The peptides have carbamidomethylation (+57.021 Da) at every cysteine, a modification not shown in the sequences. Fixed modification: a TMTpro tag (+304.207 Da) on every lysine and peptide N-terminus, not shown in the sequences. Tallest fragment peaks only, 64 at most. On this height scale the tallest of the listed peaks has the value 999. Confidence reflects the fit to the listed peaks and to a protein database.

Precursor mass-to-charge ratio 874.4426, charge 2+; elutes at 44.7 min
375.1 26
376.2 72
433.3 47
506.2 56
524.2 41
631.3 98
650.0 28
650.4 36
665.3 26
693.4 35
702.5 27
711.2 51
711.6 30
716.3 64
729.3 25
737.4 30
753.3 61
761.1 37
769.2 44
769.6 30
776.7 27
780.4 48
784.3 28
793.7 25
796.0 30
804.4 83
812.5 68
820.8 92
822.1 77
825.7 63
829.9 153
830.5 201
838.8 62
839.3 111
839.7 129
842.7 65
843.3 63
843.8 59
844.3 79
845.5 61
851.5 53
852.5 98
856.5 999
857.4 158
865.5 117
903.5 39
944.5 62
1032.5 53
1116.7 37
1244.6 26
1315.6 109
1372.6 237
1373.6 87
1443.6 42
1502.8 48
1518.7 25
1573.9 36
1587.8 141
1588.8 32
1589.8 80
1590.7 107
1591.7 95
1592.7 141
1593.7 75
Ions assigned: 375.1 (y3), 804.4 (y7), 903.5 (y8), 1032.5 (y9), 1315.6 (y12), 1372.6 (y13), 376.2 (b1), 433.3 (b2), 716.3 (b5), 944.5 (b7), 1116.7 (b9), 1244.6 (b10), 1502.8 (b12), 1573.9 (b13), 865.5 (parent-H2O++)
Call: AGPGEEVTAQEEAR
Posterior probability: 0.99
Chemical formula: C66[13C]7H119N19[15N]2O28
Monoisotopic mass: 1746.8709 Da
Precursor error: -0.1 ppm
Share of listed intensity explained: 20%
Neutral mass: 1746.871 Da
Stretches of unproven order: P3-E5, T8-A9

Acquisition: Source organism: Streptomyces formicae. Sample conditions: material: whole-cell biomass; medium: SFM agar; time: 5 days growth. Protease used: trypsin. Acquired on Orbitrap Eclipse with CID. Low-resolution MS/MS; allow 0.5 m/z on fragment masses.